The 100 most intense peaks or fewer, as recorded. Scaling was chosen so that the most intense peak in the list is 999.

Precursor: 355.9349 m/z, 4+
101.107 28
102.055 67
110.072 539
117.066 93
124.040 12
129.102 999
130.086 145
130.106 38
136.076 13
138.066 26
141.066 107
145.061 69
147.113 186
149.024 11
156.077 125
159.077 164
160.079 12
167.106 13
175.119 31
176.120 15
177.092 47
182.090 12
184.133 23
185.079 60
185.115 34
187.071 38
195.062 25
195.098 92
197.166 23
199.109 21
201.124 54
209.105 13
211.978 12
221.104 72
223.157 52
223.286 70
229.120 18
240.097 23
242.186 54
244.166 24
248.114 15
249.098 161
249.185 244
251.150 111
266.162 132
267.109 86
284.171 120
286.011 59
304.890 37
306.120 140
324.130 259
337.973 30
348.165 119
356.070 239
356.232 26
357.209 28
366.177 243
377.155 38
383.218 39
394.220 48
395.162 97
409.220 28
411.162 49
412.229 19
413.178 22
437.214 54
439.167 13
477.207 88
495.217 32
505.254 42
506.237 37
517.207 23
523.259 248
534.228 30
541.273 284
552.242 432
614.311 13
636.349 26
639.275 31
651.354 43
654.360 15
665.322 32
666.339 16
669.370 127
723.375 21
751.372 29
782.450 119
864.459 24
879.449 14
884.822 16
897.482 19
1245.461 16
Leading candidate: SGEHLDLKEQHK, 99%
Formula: C60H97N19O21; Calculated mass: 1419.7106 Da; Bonds covered: 10 of 11; Source protein: Eukaryotic initiation factor 4F subunit p150 (TIF4631, P39935); Species: Saccharomyces cerevisiae; Order not shown by the fragments: S1-G2
Peak labels:
  147.113 y1
  284.171 y2
  412.229 y3
  541.273 y4
  669.370 y5
  782.450 y6
  897.482 y7
  383.218 y9^3+
  145.061 b2
  411.162 b4
  639.275 b6
  505.254 b9^2+
  129.102 y1-H2O
  130.086 y1-NH3
  266.162 y2-H2O
  394.220 y3-H2O
  523.259 y4-H2O
  651.354 y5-H2O
  506.237 b5-H2O
  117.066 a2
  306.120 internal-GEH-H2O
  324.130 internal-GEH
  366.177 internal-HLD
  437.214 internal-GEHL
  101.107 immonium K
  102.055 immonium E
  110.072 immonium H
  130.106 y1-H2O 13C

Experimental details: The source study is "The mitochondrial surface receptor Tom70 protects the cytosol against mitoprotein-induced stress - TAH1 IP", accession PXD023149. Sample from Saccharomyces cerevisiae. Recorded for this sample: material: cell lysate; extract: GFP-Trap immunoprecipitate. Digestion was done with trypsin. Mass spectrometer used: Q Exactive HF. These are deconvoluted peaks, so an ion of higher charge, the precursor included, can appear at its 1+ m/z.